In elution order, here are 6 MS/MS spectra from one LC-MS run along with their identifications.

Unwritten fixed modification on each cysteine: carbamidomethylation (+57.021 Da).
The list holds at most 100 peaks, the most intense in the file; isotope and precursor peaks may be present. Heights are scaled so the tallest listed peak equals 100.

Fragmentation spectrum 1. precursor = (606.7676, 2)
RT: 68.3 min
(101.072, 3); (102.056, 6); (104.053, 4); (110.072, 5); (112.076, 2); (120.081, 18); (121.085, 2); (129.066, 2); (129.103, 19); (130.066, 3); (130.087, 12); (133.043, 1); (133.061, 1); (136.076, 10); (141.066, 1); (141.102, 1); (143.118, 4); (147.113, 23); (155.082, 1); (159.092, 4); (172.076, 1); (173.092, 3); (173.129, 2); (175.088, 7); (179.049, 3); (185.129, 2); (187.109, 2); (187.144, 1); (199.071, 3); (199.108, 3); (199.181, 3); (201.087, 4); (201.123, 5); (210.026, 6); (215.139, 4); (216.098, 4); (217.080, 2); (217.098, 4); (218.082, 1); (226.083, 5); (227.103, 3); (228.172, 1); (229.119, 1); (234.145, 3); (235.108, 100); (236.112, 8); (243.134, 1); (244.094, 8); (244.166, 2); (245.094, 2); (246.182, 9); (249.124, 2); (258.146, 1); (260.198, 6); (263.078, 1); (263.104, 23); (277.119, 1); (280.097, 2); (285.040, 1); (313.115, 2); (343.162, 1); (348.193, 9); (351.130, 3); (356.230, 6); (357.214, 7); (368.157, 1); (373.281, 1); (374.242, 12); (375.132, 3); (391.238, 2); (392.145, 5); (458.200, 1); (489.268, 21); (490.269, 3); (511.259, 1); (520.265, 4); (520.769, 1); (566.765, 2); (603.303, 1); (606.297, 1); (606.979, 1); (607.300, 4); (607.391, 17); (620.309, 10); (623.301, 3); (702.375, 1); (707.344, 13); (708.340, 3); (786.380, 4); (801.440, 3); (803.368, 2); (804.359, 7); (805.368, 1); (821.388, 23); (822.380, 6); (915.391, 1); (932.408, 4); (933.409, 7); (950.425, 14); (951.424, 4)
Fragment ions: 147.113 is y1 | 246.182 is y2 | 374.242 is y3 | 489.268 is y4 | 620.309 is y5 | 707.344 is y6 | 821.388 is y7 | 950.425 is y8 | 263.104 is b2 | 392.145 is b3 | 129.103 is y1-H2O | 130.087 is y1-NH3 | 228.172 is y2-H2O | 356.230 is y3-H2O | 357.214 is y3-NH3 | 803.368 is y7-H2O | 804.359 is y7-NH3 | 933.409 is y8-NH3 | 235.108 is a2 | 216.098 is int EN-CO | 226.083 is int EN-H2O | 244.094 is int EN | 249.124 is int FE-CO | 277.119 is int FE | 343.162 is int N[Deamidated]QV | 375.132 is int MN[Deamidated]Q | 101.072 is immonium Q | 102.056 is immonium E | 104.053 is immonium M | 120.081 is immonium F | 121.085 is immonium F isotope | 236.112 is a2 isotope | 245.094 is int EN isotope | 490.269 is y4 isotope | 805.368 is y7-NH3 isotope | 951.424 is y8 isotope
Peptide call: DFENSMN[Deamidated]QVK
Certainty: secure, 99%

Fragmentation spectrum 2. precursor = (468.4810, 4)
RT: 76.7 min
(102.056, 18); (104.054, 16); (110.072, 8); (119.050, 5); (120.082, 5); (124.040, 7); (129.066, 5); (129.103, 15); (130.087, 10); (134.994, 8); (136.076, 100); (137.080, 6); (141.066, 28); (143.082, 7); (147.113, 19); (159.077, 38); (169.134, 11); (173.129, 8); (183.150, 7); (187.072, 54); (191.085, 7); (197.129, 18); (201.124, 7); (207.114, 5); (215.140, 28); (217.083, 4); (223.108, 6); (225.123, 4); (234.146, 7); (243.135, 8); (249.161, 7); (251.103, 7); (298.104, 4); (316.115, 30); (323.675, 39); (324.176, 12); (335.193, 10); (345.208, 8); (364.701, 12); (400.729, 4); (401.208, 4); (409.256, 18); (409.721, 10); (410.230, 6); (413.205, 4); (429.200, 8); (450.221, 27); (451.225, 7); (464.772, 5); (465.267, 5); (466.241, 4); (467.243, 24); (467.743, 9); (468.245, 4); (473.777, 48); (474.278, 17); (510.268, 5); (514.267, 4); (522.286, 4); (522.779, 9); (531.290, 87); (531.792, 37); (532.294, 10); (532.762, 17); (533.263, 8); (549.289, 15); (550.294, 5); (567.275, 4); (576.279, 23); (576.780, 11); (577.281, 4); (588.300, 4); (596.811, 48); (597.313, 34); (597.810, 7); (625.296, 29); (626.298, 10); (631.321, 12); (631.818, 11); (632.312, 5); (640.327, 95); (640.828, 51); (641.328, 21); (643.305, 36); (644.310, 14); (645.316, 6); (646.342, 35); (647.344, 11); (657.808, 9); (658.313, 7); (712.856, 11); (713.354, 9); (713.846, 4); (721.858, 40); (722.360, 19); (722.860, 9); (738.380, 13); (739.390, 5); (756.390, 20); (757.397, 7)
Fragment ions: 147.113 is y1 | 234.146 is y2 | 409.256 is y7²⁺ | 473.777 is y8²⁺ | 531.290 is y9²⁺ | 596.811 is y10²⁺ | 640.327 is y11²⁺ | 721.858 is y12²⁺ | 187.072 is b2 | 316.115 is b3 | 429.200 is b4 | 129.103 is y1-H2O | 130.087 is y1-NH3 | 464.772 is y8-H2O²⁺ | 465.267 is y8-NH3²⁺ | 522.286 is y9-H2O²⁺ | 522.779 is y9-NH3²⁺ | 588.300 is y10-NH3²⁺ | 631.321 is y11-H2O²⁺ | 712.856 is y12-H2O²⁺ | 298.104 is b3-H2O | 159.077 is a2 | 215.140 is int EI-CO | 223.108 is int YS-CO | 225.123 is int EI-H2O | 243.135 is int EI | 251.103 is int YS | 102.056 is immonium E | 104.054 is immonium M | 136.076 is immonium Y | 137.080 is immonium Y isotope | 474.278 is y8²⁺ isotope | 531.792 is y9²⁺ isotope | 532.294 is y9²⁺ 2nd isotope | 597.313 is y10²⁺ isotope | 597.810 is y10²⁺ 2nd isotope | 631.818 is y11-H2O²⁺ isotope | 640.828 is y11²⁺ isotope | 641.328 is y11²⁺ 2nd isotope | 713.354 is y12-H2O²⁺ isotope | 722.360 is y12²⁺ isotope | 722.860 is y12²⁺ 2nd isotope
Peptide call: GEEIYSMDEGIRTRSK
Certainty: secure, 99%

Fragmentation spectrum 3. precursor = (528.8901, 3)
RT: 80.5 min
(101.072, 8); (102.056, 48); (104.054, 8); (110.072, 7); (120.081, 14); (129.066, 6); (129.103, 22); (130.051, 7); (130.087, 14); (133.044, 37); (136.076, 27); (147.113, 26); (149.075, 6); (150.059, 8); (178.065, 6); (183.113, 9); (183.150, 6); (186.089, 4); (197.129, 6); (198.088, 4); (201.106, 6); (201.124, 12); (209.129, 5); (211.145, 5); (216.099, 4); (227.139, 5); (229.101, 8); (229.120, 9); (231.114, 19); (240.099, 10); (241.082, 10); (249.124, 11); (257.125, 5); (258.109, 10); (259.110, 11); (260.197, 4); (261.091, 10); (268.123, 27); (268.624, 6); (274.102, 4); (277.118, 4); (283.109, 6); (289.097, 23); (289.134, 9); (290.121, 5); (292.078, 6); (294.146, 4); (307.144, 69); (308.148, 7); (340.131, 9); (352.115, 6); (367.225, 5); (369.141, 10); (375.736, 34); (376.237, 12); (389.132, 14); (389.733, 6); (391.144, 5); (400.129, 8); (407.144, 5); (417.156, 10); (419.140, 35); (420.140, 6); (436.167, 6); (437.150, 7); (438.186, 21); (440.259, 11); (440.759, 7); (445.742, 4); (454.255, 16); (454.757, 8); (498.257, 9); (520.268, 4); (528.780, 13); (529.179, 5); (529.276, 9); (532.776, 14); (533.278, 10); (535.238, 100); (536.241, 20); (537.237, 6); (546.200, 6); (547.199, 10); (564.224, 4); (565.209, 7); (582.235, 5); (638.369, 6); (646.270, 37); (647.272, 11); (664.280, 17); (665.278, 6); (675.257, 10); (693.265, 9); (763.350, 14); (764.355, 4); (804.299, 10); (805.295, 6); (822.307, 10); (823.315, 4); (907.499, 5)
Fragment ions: 147.113 is y1 | 307.144 is y2 | 438.186 is y3 | 535.238 is y4 | 268.123 is y4²⁺ | 664.280 is y5 | 763.350 is y6 | 277.118 is b2 | 437.150 is b3 | 565.209 is b4 | 693.265 is b5 | 822.307 is b6 | 129.103 is y1-H2O | 130.087 is y1-NH3 | 289.134 is y2-H2O | 290.121 is y2-NH3 | 646.270 is y5-H2O | 259.110 is b2-H2O | 419.140 is b3-H2O | 547.199 is b4-H2O | 675.257 is b5-H2O | 804.299 is b6-H2O | 102.056 is a1 | 249.124 is a2 | 201.106 is int PM-CO | 201.124 is int EV-CO | 229.101 is int PM | 229.120 is int EV | 240.099 is int QE-H2O | 257.125 is int QQ | 258.109 is int QE | 289.097 is int CQ | 292.078 is int MC | 389.132 is int PMC | 417.156 is int CQQ | 436.167 is int FCQ | 546.200 is int CQQE | 564.224 is int FCQQ | 101.072 is immonium Q | 104.054 is immonium M | 120.081 is immonium F | 133.044 is immonium C(cam) | 268.624 is y4²⁺ isotope | 308.148 is y2 isotope | 420.140 is b3-H2O isotope | 536.241 is y4 isotope | 647.272 is y5-H2O isotope | 665.278 is y5 isotope | 764.355 is y6 isotope | 805.295 is b6-H2O isotope | 823.315 is b6 isotope
Peptide call: EFCQQEVEPMCK
Certainty: secure, 99%

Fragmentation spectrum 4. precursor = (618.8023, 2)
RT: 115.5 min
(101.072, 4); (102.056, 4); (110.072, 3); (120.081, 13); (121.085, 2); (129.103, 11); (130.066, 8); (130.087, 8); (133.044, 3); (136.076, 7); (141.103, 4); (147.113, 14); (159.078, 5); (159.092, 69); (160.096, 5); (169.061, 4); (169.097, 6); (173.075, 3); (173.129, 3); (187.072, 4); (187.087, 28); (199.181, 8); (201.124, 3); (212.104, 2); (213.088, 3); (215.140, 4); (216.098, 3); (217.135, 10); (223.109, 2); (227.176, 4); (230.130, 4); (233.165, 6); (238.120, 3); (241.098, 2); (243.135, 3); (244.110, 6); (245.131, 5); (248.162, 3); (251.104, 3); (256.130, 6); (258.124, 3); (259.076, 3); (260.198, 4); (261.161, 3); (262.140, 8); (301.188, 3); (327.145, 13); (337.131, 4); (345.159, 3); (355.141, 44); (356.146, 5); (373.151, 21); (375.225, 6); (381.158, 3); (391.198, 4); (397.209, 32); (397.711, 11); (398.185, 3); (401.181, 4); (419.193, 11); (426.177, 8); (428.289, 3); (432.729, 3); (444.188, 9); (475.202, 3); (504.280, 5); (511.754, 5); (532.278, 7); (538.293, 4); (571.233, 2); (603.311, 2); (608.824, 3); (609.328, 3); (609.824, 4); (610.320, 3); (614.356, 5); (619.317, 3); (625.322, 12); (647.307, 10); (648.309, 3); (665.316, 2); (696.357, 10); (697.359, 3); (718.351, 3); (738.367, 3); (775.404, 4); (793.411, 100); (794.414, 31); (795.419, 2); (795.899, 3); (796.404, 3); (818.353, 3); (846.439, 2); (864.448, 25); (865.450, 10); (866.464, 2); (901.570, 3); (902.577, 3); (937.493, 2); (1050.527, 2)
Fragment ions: 147.113 is y1 | 262.140 is y2 | 375.225 is y3 | 538.293 is y4 | 625.322 is y5 | 696.357 is y6 | 793.411 is y7 | 397.209 is y7²⁺ | 864.448 is y8 | 432.729 is y8²⁺ | 1050.527 is y9 | 187.072 is b2 | 373.151 is b3 | 444.188 is b4 | 129.103 is y1-H2O | 130.087 is y1-NH3 | 775.404 is y7-H2O | 846.439 is y8-H2O | 169.061 is b2-H2O | 355.141 is b3-H2O | 426.177 is b4-H2O | 102.056 is a1 | 159.078 is a2 | 345.159 is a3 | 141.103 is int AP-CO | 169.097 is int AP | 223.109 is int SY-CO | 230.130 is int WA-CO | 238.120 is int PAS-H2O | 244.110 is int GW | 251.104 is int SY | 256.130 is int PAS | 258.124 is int WA | 419.193 is int PASY | 532.278 is int PASYI | 647.307 is int PASYID | 136.076 is immonium Y | 159.092 is immonium W | 160.096 is immonium W isotope | 356.146 is b3-H2O isotope | 397.711 is y7²⁺ isotope | 648.309 is int PASYID isotope | 697.359 is y6 isotope | 794.414 is y7 isotope | 795.419 is y7 2nd isotope | 865.450 is y8 isotope
Peptide call: EGWAPASYIDK
Certainty: secure, 99%

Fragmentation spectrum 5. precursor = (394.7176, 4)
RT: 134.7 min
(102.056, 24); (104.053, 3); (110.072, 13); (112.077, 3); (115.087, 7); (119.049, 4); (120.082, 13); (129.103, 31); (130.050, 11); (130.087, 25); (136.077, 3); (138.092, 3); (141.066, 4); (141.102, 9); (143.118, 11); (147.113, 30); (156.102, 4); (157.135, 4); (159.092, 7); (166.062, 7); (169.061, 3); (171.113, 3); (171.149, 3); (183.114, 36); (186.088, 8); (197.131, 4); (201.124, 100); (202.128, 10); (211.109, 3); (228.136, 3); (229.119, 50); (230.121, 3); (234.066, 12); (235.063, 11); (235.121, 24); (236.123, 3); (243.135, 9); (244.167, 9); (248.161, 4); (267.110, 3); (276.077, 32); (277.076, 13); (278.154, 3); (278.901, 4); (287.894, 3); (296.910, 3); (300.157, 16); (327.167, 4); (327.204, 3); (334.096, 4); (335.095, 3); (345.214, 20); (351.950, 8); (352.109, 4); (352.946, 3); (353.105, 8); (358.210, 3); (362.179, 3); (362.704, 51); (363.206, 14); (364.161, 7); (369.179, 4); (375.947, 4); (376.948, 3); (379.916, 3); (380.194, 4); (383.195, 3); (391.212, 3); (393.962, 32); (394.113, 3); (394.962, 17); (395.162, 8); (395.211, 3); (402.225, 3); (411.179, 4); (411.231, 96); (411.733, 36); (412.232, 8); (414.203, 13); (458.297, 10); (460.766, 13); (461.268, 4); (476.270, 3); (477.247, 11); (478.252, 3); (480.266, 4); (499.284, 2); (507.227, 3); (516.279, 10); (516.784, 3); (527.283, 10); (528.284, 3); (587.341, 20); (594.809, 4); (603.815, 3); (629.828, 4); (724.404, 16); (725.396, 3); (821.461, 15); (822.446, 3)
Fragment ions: 147.113 is y1 | 248.161 is y2 | 345.214 is y3 | 458.297 is y4 | 587.341 is y5 | 724.404 is y6 | 362.704 is y6²⁺ | 821.461 is y7 | 411.231 is y7²⁺ | 460.766 is y8²⁺ | 229.119 is b2 | 300.157 is b3 | 414.203 is b4 | 527.283 is b5 | 129.103 is y1-H2O | 130.087 is y1-NH3 | 327.204 is y3-H2O | 402.225 is y7-H2O²⁺ | 516.279 is y9-H2O²⁺ | 211.109 is b2-H2O | 201.124 is a2 | 186.088 is int AN | 197.131 is int VP | 228.136 is int NL | 235.121 is int PH | 243.135 is int LE | 267.110 is int HE | 364.161 is int PHE | 380.194 is int HEL | 477.247 is int PHEL | 102.056 is immonium E | 110.072 is immonium H | 202.128 is a2 isotope | 230.121 is b2 isotope | 236.123 is int PH isotope | 363.206 is y6²⁺ isotope | 411.733 is y7²⁺ isotope | 412.232 is y7²⁺ 2nd isotope | 461.268 is y8²⁺ isotope | 478.252 is int PHEL isotope | 516.784 is y9-H2O²⁺ isotope | 528.284 is b5 isotope
Peptide call: DLANLEVPHELPTK
Certainty: secure, 99%

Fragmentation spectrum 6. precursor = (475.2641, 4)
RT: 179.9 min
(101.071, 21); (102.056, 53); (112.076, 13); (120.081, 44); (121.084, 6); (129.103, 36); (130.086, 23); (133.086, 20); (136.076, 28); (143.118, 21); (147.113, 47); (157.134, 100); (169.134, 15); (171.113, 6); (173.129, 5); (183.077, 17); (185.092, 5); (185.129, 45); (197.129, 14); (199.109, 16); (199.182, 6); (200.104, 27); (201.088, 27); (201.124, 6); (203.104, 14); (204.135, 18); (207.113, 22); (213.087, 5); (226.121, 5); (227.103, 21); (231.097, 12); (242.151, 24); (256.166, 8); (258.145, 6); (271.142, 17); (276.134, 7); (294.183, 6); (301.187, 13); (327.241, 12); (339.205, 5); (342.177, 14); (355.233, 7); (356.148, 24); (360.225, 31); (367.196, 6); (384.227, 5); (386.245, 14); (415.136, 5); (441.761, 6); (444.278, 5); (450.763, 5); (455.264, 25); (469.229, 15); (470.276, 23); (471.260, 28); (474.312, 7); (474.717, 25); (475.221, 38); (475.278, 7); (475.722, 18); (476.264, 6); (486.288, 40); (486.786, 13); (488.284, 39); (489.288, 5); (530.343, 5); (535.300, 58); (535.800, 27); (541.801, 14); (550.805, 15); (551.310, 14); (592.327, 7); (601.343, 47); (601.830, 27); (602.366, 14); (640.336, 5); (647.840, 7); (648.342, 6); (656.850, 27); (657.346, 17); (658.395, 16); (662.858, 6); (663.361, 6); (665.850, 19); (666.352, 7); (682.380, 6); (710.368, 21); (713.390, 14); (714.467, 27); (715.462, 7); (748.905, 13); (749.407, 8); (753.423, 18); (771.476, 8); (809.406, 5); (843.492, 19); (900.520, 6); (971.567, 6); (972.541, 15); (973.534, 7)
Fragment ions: 147.113 is y1 | 530.343 is y4 | 658.395 is y5 | 771.476 is y6 | 386.245 is y6²⁺ | 900.520 is y7 | 450.763 is y7²⁺ | 971.567 is y8 | 486.288 is y8²⁺ | 550.805 is y9²⁺ | 601.343 is y10²⁺ | 665.850 is y11²⁺ | 200.104 is b2 | 271.142 is b3 | 384.227 is b4 | 455.264 is b5 | 129.103 is y1-H2O | 130.086 is y1-NH3 | 258.145 is y2-NH3 | 441.761 is y7-H2O²⁺ | 541.801 is y9-H2O²⁺ | 592.327 is y10-H2O²⁺ | 656.850 is y11-H2O²⁺ | 713.390 is y12-H2O²⁺ | 748.905 is y13-H2O²⁺ | 183.077 is b2-NH3 | 367.196 is b4-NH3 | 256.166 is int ALA | 101.071 is immonium Q | 102.056 is immonium E | 486.786 is y8²⁺ isotope | 551.310 is y9²⁺ isotope | 657.346 is y11-H2O²⁺ isotope | 666.352 is y11²⁺ isotope | 749.407 is y13-H2O²⁺ isotope
Peptide call: AQALAIETEAELQRVQK
Certainty: secure, 99%

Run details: The sample originates from Homo sapiens. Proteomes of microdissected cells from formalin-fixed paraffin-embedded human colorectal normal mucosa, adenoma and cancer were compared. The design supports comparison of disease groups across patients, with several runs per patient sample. Sample conditions: material: colorectal tissue, microdissected cells (FFPE); clinical group: adenoma. The peptides result from digestion with trypsin. Which fragmentation method? HCD.